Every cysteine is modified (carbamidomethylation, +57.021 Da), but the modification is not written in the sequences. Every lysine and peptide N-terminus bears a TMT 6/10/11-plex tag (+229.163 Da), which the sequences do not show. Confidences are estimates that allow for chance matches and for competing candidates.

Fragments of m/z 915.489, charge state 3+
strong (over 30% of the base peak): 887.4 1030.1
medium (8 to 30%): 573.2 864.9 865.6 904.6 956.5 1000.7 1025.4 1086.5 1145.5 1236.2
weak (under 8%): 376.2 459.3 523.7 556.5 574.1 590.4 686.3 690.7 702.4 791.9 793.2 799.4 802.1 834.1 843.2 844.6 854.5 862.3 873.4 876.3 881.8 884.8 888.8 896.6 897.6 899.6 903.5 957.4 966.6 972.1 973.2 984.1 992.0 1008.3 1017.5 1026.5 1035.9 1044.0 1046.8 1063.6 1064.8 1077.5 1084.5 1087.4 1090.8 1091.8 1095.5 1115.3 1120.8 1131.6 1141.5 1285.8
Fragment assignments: 1030.1 -> b(17)(2+), 1236.2 -> b(21)(2+), 573.2 -> y(5), 1086.5 -> b(18)(2+), 1145.5 -> b(9), 799.4 -> y(7), 686.3 -> y(6), 459.3 -> y(4), 574.1 -> y(5)+i, 1141.5 -> y(10)
Best match: TSGDTLELVEESLDLNLLNNAVR
Certainty: 0.90
Formula: C114[13C]4H199N30[15N]O43
Matched intensity: 20%
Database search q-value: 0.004
Protein's organism: Mus musculus
Precursor neutral mass: 2743.445 Da

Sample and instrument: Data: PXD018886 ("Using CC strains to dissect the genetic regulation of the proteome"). The specimen is from Mus musculus. Experimental condition: material: liver; strain: Collaborative Cross inbred strains (mixed); mixed: 10 Collaborative Cross mice of both sexes plus pooled reference channel. Proteolysis was carried out with trypsin. How were the spectra acquired? On Orbitrap Fusion Lumos, using CID. Fragments were measured at unit resolution, so match them within 0.5 m/z.